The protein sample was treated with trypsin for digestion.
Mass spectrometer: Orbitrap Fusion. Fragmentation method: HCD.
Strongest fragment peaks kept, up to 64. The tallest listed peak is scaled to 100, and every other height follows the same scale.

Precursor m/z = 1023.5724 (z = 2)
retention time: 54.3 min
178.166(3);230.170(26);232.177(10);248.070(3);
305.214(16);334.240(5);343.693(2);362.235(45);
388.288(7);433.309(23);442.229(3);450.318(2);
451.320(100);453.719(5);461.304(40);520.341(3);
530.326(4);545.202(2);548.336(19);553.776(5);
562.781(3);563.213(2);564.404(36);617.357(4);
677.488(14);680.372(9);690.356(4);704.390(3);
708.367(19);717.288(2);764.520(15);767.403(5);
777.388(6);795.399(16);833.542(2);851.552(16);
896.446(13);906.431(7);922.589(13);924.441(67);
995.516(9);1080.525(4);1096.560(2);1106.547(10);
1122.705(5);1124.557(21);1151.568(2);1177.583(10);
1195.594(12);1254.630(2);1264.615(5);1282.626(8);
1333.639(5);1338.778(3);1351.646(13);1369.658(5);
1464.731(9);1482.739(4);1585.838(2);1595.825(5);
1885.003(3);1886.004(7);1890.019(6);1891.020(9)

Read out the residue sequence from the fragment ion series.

The 2+ precursor ion, m/z 1023.5724, has neutral mass 2045.130 Da.

From a start of water plus a proton (19.018), the y ions read from the C-terminal end:
y1 451.320: +432.302 = K(+304.21)
y2 564.404: +113.084 = L/I
y3 677.488: +113.084 = L/I
y4 764.520: +87.032 = S
y5 851.552: +87.032 = S
y6 922.589: +71.037 = A
y8 1122.705: +200.116 = a gap that fits L/I + S, or T + V (order open)
y10 1338.778: +216.073 = a gap that fits D + T, or E + S (order open)
y12 1585.838: +247.060 = a gap that fits C(+57.02) + S (order open)
Taking the last y ion from MH+ leaves 460.30 = a gap that fits R, or G + V, after taking off the terminal +304.21 (order open)

Start at 1.007 (a proton) and follow the b series from the N-terminus:
b1 362.235: +361.228 = G with the terminal +304.21
b2 461.304: +99.069 = V
b3 548.336: +87.032 = S
b4 708.367: +160.031 = C(+57.02)
b5 795.399: +87.032 = S
b6 924.441: +129.042 = E
b8 1124.557: +200.116 = a gap that fits L/I + S, or T + V (order open)
b9 1195.594: +71.037 = A
b10 1282.626: +87.032 = S
b11 1369.658: +87.032 = S
b12 1482.739: +113.081 = L/I
b13 1595.825: +113.086 = L/I
From the final b ion to the full peptide (MH+, water subtracted): 432.30 = K(+304.21)

Partial sequence: (tmtpro)-GVSC(cam)SE{200.116}ASSLLK(tmtpro). I and L are not distinguished.

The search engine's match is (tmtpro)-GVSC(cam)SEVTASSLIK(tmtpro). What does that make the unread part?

VT weighs 200.116, for the gap of 200.116.
Its calculated mass is 2045.132 Da, and the precursor gives 2045.130.

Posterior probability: 99%
Assigned peaks: 451.320 -> y1, 564.404 -> y2, 677.488 -> y3, 764.520 -> y4, 851.552 -> y5, 922.589 -> y6, 1122.705 -> y8, 1338.778 -> y10, 1585.838 -> y12, 362.235 -> b1, 461.304 -> b2, 548.336 -> b3, 708.367 -> b4, 795.399 -> b5, 924.441 -> b6, 1124.557 -> b8, 1195.594 -> b9, 1282.626 -> b10, 1369.658 -> b11, 1482.739 -> b12, 1595.825 -> b13, 833.542 -> y5-H2O, 530.326 -> b3-H2O, 690.356 -> b4-H2O, 777.388 -> b5-H2O, 906.431 -> b6-H2O, 1106.547 -> b8-H2O, 1177.583 -> b9-H2O, 1264.615 -> b10-H2O, 1351.646 -> b11-H2O, 1464.731 -> b12-H2O, 334.240 -> a1, 433.309 -> a2, 520.341 -> a3, 680.372 -> a4, 767.403 -> a5, 896.446 -> a6, 1096.560 -> a8, 1254.630 -> a10, 248.070 -> internal SC(cam), 305.214 -> intact tag